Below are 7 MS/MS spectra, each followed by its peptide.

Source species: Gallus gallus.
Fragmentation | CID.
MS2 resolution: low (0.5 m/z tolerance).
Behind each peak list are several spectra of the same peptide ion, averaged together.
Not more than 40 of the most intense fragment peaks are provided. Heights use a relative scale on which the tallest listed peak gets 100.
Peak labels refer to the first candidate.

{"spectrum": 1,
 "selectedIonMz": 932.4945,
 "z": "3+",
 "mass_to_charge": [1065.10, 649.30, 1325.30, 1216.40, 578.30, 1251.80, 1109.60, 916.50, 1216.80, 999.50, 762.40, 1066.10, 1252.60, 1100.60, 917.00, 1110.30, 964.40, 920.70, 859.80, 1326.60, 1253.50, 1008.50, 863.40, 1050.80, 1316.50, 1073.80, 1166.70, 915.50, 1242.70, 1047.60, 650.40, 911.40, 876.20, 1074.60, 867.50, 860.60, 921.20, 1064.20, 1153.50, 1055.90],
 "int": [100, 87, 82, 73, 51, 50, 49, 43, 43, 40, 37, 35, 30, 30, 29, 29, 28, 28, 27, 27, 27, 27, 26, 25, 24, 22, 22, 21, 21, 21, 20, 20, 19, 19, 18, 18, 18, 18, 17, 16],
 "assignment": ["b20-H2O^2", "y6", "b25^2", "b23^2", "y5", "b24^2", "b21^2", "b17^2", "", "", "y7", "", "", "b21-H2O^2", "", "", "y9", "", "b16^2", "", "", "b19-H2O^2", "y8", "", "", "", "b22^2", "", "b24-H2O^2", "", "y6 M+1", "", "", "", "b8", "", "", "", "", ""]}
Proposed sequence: MMACAVIFETRPALALITTIANVAM(+15.99)K
How sure: good

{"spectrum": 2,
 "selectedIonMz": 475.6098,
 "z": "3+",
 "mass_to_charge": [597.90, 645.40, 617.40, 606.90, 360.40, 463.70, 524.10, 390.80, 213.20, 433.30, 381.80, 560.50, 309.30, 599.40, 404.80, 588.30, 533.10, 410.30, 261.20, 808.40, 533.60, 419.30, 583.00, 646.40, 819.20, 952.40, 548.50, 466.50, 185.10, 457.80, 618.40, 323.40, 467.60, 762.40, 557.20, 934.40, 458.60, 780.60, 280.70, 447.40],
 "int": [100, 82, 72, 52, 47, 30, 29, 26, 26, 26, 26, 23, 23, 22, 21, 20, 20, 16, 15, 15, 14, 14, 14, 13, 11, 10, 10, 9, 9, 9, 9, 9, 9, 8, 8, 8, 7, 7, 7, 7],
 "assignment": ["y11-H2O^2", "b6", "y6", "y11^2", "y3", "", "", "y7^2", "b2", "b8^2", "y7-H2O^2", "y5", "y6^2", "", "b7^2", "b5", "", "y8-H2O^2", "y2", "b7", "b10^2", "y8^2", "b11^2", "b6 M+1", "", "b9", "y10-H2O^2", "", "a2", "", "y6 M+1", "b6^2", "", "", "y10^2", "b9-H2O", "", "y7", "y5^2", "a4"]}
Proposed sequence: VLVYLGYGSLVNK
How sure: firm

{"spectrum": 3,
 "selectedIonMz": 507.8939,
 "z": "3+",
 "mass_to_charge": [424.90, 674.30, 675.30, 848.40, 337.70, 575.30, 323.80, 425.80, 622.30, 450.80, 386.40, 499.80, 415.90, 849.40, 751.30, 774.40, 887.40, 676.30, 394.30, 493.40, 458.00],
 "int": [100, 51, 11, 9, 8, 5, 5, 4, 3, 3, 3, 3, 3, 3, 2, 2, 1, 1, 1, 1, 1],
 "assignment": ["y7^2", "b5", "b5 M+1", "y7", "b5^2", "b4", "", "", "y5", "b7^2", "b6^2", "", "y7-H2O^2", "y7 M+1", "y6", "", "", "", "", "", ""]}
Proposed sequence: C(+57.02)REEVPELDC(+57.02)SK
How sure: good

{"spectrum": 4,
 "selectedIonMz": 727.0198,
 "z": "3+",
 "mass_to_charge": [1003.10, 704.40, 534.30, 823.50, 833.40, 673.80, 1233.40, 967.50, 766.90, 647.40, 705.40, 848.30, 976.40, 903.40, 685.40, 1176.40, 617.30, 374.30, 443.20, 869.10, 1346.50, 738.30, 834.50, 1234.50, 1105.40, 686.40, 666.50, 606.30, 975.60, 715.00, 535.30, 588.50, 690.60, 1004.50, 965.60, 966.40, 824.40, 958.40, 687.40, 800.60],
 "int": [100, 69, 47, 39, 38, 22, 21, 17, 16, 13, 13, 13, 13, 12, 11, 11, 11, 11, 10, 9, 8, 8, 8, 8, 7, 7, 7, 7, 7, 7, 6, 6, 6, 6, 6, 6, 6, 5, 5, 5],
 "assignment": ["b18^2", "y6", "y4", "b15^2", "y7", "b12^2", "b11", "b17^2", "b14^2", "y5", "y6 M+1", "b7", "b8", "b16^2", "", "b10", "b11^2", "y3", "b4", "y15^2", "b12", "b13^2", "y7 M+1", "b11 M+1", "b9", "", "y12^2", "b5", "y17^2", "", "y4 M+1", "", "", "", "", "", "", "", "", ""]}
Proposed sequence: TQNVYELQEAGIEGIC(+57.02)QAR
How sure: firm

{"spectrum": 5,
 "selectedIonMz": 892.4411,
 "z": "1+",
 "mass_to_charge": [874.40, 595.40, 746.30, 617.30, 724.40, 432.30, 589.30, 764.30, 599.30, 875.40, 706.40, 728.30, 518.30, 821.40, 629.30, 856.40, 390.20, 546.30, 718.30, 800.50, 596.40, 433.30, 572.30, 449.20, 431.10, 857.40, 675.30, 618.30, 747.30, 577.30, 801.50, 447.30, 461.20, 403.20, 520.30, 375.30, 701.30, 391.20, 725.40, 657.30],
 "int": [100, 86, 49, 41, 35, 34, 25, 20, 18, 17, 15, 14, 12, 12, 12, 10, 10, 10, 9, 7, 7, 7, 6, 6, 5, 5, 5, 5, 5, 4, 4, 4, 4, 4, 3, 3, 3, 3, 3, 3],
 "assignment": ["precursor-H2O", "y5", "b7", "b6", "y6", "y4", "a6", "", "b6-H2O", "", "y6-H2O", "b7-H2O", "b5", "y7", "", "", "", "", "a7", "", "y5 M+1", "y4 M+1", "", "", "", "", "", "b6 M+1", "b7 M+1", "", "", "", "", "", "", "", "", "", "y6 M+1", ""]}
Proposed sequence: APEYGVEK
How sure: firm

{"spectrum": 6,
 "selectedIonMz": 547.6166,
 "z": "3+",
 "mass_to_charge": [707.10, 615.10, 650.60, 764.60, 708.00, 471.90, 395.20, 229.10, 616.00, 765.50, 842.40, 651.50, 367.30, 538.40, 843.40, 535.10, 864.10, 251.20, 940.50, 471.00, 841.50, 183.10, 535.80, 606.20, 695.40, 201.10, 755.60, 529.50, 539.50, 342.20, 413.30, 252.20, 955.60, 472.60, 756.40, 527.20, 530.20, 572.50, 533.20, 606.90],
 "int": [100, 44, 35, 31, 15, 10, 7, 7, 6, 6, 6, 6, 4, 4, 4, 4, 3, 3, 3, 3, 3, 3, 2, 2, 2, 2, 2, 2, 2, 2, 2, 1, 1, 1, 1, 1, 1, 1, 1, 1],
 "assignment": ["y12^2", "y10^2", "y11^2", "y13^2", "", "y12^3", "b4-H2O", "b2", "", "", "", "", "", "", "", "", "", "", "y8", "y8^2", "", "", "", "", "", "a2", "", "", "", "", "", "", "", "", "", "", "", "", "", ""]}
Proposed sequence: IDLAC(+57.02)KPGVDYVYK
How sure: firm

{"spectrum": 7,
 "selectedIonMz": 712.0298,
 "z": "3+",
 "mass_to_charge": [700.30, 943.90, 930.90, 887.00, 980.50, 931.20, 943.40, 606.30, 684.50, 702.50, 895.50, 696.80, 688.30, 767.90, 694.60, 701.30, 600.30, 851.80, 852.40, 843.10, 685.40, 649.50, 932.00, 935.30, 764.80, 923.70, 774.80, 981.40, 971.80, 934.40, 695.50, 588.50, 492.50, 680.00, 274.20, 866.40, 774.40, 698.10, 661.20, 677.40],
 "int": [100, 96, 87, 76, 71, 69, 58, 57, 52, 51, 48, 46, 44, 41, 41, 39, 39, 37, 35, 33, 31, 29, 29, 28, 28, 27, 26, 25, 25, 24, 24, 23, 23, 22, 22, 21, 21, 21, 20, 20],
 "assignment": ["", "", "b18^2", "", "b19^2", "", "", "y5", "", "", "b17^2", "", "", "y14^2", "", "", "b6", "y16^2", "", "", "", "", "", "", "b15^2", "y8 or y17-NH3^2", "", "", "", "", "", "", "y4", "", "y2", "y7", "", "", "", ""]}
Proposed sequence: AVTC(+57.02)PAPTGIENGFLNFAVR
How sure: good